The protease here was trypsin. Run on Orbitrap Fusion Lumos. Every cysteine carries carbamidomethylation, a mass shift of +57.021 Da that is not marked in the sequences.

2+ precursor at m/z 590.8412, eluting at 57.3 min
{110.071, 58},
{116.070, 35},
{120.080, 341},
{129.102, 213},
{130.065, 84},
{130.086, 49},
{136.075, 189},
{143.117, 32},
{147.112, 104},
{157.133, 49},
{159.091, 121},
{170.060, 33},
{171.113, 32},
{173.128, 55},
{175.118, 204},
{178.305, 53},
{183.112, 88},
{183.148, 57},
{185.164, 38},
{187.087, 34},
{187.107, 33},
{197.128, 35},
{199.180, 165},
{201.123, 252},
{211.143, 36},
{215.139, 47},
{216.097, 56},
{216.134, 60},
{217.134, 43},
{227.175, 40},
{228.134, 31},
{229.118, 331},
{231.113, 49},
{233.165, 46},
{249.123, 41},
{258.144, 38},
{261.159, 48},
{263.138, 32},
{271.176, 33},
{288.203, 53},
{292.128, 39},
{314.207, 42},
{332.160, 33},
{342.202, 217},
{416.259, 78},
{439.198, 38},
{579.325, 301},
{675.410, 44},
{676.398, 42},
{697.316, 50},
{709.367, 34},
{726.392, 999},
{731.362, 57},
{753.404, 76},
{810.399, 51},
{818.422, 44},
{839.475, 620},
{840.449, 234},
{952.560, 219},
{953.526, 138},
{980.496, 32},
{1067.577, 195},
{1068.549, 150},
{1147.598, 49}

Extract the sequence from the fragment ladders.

The precursor sits at m/z 590.8412 with charge 2+, so the neutral mass is 1179.668 Da.

y series, read from the C-terminus, starting from water plus a proton (19.018):
y1 175.118: +156.100 = R
y2 288.203: +113.085 = L/I
y3 416.259: +128.056 = Q
y4 579.325: +163.066 = Y
y5 726.392: +147.067 = F
y6 839.475: +113.083 = L/I
y7 952.560: +113.085 = L/I
y8 1067.577: +115.017 = D
Going from the last y ion to the whole peptide (MH+): 113.10 = L/I

Beginning at a proton (1.007), read the b ions from the N-terminus:
b2 229.118: +228.111 = maybe D + L/I, or E + V, or M + P; order not shown
b3 342.202: +113.084 = L/I

Spectrum assigned to LDIIFYQIR (calc. 1179.665 Da). Caveat: nothing in these steps tells L from I.

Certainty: 99%
Labelled peaks: 175.118 -> y1, 288.203 -> y2, 416.259 -> y3, 579.325 -> y4, 726.392 -> y5, 839.475 -> y6, 952.560 -> y7, 1067.577 -> y8, 229.118 -> b2, 342.202 -> b3, 271.176 -> y2-17, 709.367 -> y5-17, 201.123 -> a2, 314.207 -> a3, 199.180 -> internal-II-28, 227.175 -> internal-II, 233.165 -> internal-IF-28, 261.159 -> internal-IF, 292.128 -> internal-YQ, 439.198 -> internal-FYQ, 120.080 -> imm(F), 136.075 -> imm(Y)